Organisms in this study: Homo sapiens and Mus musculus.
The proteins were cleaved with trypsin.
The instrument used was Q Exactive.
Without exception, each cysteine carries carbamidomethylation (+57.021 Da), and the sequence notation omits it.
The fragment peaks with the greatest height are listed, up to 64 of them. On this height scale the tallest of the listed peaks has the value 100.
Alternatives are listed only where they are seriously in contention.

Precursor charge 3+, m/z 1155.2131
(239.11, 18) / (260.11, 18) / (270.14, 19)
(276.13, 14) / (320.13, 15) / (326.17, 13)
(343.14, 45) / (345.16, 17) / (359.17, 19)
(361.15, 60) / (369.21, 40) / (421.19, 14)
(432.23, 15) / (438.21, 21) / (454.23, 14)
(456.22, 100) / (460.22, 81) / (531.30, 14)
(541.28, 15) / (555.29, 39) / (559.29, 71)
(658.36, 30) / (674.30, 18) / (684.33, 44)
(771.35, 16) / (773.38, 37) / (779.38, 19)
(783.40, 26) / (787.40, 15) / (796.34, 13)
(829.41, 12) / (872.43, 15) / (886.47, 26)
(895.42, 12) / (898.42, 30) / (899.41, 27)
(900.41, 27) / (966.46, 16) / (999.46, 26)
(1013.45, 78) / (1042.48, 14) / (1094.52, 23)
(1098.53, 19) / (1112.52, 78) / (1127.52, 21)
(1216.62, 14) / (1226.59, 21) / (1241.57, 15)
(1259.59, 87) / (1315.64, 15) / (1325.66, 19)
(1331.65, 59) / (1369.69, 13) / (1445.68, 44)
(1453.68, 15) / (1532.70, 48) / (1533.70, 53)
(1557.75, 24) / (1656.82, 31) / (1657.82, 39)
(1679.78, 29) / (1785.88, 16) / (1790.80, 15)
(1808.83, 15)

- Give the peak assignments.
  456.22	y4
1259.59	y11
460.22	b4
1013.45	y9
1112.52	y10
559.29	b5
361.15	b3
1331.65	b12
1533.70	y13 M+1
1532.70	y13
343.14	b3-H2O
684.33	y6
1445.68	y12
1657.82	b15 M+1
555.29	y5
773.38	b7
1656.82	b15
658.36	b6
898.42	y8
1679.78	y14
783.40	y7
886.47	b8
1557.75	b14
438.21	y4-H2O
779.38	b14^2
359.17	int CVV
239.11	int HT
260.11	int CV
432.23	a4
541.28	b5-H2O
1790.80	y15-NH3
1241.57	y11-H2O
276.13	int QF
421.19	int FSW
1216.62	b11
454.23	int PEVQ
326.17	int PEV
895.42	y15-H2O^2

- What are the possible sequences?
  VTCVVVDISKDDPEVQFSWFVDDVEVHTAQ
ID confidence: 99%

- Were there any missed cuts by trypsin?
  1, on the C-terminal side of K10.